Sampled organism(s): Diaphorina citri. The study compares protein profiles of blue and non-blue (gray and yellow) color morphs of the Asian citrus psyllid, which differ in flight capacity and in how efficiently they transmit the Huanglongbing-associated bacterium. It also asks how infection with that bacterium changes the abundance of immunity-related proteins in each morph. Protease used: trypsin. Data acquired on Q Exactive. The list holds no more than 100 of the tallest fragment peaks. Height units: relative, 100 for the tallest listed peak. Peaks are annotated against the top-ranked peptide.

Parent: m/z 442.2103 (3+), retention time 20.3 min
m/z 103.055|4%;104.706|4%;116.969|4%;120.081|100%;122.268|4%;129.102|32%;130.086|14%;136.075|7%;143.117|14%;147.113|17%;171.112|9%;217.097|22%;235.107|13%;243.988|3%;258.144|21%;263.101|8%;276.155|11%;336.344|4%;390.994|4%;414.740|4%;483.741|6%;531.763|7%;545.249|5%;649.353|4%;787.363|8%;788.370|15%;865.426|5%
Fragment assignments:
  147.113 y1
  276.155 y2
  545.249 y5
  531.763 y9²⁺
  263.101 b2
  129.102 y1-H2O
  130.086 y1-NH3
  258.144 y2-H2O
  235.107 a2
  120.081 immonium F
  136.075 immonium Y
Interpretation: FDPTYRPGDEK, very likely
Modifications: none; Mass error: -0.3 ppm; Bond coverage: 4 of 10; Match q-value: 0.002; Protein match: Uncharacterized protein LOC103515486 (LOC103515486, A0A1S3DC36); Protein positions: 76-86; Taxon: Diaphorina citri